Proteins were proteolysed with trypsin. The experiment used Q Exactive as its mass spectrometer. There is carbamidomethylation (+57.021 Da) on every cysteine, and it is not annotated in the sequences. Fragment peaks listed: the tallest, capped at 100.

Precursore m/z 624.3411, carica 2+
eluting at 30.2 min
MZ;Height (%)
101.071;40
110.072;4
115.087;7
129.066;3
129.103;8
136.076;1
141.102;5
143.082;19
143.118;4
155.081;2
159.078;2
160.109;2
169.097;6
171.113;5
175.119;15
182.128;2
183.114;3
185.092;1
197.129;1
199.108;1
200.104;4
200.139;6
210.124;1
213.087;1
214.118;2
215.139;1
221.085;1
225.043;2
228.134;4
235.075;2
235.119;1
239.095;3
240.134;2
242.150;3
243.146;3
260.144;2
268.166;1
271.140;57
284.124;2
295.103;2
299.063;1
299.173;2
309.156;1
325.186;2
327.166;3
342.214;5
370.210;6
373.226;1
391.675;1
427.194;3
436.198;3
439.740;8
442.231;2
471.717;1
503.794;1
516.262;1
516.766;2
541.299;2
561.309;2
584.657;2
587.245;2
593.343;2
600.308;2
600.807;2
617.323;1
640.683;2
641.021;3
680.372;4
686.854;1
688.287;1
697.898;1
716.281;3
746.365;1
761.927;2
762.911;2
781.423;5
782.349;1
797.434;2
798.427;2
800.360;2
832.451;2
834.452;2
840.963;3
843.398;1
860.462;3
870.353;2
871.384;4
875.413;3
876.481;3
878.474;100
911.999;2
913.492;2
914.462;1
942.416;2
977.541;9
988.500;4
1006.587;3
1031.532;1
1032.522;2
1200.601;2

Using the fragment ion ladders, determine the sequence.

From precursor m/z 624.3411 and charge 2+, the neutral mass comes to 1246.668 Da.

Starting from water plus a proton (19.018), the y series reads from the C-terminus:
y1 175.119: +156.101 = R
y? 593.343: +418.224 = a gap that this step does not resolve
y? 680.372: +87.029 = S
y? 781.423: +101.051 = T
y? 878.474: +97.051 = P
y? 977.541: +99.067 = V
What remains between the final y ion and the whole peptide (MH+)? 270.13 = a gap consistent with N + R

The b ladder begins at 1.007 (a proton) and is read from the N-terminus:
b2 143.082: +142.075 = possibly A + A
b3 271.140: +128.058 = Q
b4 370.210: +99.070 = V

Combined: (142.075 Da)QVPTS(418.224 Da)R. These steps give only the mass of each gap.

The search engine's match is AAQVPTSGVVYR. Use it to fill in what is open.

AA weighs 142.074, for the gap of 142.075.
GVVY weighs 418.222, for the gap of 418.224.
Whole peptide: calculated 1246.667 Da, measured 1246.668.

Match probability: 0.99
Ions assigned:
m/z 878.474: y(8)
m/z 271.140: b(3)
m/z 101.071: immonium Q
m/z 143.082: b(2)
m/z 175.119: y(1)
m/z 977.541: y(9)
m/z 439.740: y(8)++
m/z 115.087: a(2)
m/z 200.139: int(QV-CO)
m/z 370.210: b(4)
m/z 342.214: a(4)
m/z 171.113: int(PT-CO)
m/z 781.423: y(7)
m/z 200.104: int(AQ)
m/z 680.372: y(6)
m/z 228.134: int(QV)
m/z 243.146: a(3)
m/z 860.462: y(8)-H2O
m/z 593.343: y(5)
m/z 325.186: int(QVP)
m/z 442.231: int(PTSGV)
m/z 541.299: int(PTSGVV)
m/z 299.173: int(AQV)
m/z 199.108: int(PT)
m/z 136.076: immonium Y
m/z 197.129: int(VP)